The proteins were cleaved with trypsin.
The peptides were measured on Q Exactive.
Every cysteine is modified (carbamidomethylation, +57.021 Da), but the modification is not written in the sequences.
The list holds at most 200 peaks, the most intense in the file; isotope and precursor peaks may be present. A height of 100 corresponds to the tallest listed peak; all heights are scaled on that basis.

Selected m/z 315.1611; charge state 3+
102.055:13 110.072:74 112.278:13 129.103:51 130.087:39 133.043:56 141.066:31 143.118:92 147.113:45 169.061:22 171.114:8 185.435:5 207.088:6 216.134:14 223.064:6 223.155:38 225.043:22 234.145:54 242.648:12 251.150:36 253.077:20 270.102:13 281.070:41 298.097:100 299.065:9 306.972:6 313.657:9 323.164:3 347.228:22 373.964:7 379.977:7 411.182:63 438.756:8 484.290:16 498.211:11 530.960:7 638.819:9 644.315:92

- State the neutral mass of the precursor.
  942.461 Da = 3 × (m/z − 1.00728).

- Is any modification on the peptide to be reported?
  Negative.

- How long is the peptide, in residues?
  8 residues in total.

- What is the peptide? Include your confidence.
  #1 EGLCHISK	99%

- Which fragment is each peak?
  147.113 = y1 | 234.145 = y2 | 347.228 = y3 | 484.290 = y4 | 242.648 = y4++ | 644.315 = y5 | 129.103 = y1-H2O | 130.087 = y1-NH3 | 216.134 = y2-H2O | 169.061 = b2-H2O | 102.055 = a1 | 411.182 = int(LCH) | 498.211 = int(CHIS) | 110.072 = imm H | 133.043 = imm C(cam)

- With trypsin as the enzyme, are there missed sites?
  No missed sites.